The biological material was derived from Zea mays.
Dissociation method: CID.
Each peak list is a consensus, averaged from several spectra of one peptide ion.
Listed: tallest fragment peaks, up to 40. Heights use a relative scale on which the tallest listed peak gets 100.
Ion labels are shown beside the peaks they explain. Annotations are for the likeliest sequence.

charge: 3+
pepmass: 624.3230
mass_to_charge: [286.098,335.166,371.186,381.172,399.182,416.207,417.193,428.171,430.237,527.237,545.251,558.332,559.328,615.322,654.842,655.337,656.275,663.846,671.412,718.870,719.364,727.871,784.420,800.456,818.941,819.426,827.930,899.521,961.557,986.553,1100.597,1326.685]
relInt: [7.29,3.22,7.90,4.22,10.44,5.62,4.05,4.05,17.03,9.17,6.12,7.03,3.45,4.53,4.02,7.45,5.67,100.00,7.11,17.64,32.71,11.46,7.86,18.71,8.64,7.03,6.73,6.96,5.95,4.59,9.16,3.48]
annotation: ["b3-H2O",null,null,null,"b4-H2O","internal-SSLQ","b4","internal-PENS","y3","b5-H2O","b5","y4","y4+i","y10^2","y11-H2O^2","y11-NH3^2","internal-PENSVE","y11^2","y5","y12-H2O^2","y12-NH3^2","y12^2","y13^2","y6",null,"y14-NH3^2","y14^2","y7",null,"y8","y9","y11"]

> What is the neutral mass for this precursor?
With 1.00728 as the proton mass, (m/z − 1.00728) × 3 = 1869.947 Da.

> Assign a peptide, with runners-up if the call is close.
* ESSLQPENSVEIKPWK: high, 99%

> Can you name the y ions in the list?
y3, y4, y5, y6, y7, y8, y9, y10, y11, y12, y13 and y14.

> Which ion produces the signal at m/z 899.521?
m/z 899.521 represents y7, namely the last 7 residues (VEIKPWK), charge 1+.

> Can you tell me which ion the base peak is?
The ion at m/z 663.846 is y11^2, corresponding to the last 11 residues (PENSVEIKPWK), charge 2+.

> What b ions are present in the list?
b4 and b5.